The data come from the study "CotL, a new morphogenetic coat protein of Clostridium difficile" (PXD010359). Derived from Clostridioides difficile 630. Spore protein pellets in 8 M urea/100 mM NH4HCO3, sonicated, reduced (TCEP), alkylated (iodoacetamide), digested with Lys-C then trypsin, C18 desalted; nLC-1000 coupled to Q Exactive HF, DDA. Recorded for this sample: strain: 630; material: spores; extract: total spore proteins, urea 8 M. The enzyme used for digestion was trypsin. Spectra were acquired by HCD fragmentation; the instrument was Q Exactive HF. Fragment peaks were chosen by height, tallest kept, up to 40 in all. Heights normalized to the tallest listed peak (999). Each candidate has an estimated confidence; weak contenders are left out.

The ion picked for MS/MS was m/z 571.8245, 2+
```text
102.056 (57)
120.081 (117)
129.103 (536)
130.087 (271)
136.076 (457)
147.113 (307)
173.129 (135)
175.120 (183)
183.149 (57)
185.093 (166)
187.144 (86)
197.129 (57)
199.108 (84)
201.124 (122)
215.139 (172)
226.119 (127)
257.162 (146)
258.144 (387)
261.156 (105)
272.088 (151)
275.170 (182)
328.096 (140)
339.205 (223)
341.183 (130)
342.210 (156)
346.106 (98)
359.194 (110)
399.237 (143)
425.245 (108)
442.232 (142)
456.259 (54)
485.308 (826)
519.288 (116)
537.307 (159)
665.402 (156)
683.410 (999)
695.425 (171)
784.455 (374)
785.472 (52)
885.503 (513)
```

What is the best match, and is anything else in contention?
1. SGITTPTPIQK | firm, 99%

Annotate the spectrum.
y6 at 683.410, y4 at 485.308, y1-H2O at 129.103, y8 at 885.503, b3 at 258.144, y7 at 784.455, y1 at 147.113, y1-NH3 at 130.087, internal-PIQ at 339.205, y2 at 275.170, internal-IT at 215.139, internal-PTPIQ at 537.307, y6²⁺ at 342.210, y6-H2O at 665.402, y2-H2O at 257.162, b5-H2O at 442.232, b4-H2O at 341.183, b4 at 359.194, internal-IT-CO at 187.144, internal-TP at 199.108, internal-IT-H2O at 197.129

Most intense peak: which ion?
m/z 683.410 = y6; the last 6 residues (PTPIQK), charge 1+.

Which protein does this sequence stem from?
ATP-dependent RNA helicase (CD630_08310, Q18A25), residues 19 to 29.

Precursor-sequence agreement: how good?
The error is +0.1 ppm relative to the theoretical m/z of 571.8244.

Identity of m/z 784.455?
You are looking at y7 at m/z 784.455, which corresponds to the last 7 residues (TPTPIQK), charge 1+.